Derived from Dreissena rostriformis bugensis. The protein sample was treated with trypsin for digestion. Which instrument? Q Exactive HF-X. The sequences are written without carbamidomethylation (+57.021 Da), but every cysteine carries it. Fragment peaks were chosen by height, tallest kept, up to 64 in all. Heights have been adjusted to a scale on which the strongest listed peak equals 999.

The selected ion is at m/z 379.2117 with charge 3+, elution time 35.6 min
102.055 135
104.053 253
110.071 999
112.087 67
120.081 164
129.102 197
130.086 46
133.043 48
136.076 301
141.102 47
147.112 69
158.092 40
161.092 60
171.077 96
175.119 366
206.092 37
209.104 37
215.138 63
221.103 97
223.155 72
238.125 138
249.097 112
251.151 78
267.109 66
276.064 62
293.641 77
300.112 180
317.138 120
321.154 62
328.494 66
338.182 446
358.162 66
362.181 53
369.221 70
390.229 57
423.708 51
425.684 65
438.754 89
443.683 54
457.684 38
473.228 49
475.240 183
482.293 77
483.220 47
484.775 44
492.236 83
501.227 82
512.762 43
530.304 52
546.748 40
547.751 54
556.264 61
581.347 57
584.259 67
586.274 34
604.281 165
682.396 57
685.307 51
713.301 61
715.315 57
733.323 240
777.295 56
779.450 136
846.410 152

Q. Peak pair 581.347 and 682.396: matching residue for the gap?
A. With a residue mass of 101.048, threonine (T) matches the gap of 101.049.

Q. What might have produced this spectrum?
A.
* TSAPPTVIHGR, 0.99

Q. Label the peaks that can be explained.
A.
imm(H)	110.071
imm(R-NH3)	112.087
y1-NH3	158.092
a2	161.092
b2-H2O	171.077
y1	175.119
y7 2+	390.229
y8 2+	438.754
y5	581.347
y6	682.396
y7	779.450

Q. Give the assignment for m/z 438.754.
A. The peak at m/z 438.754 is assigned to y8 2+, which represents the last 8 residues (PPTVIHGR), charge 2+.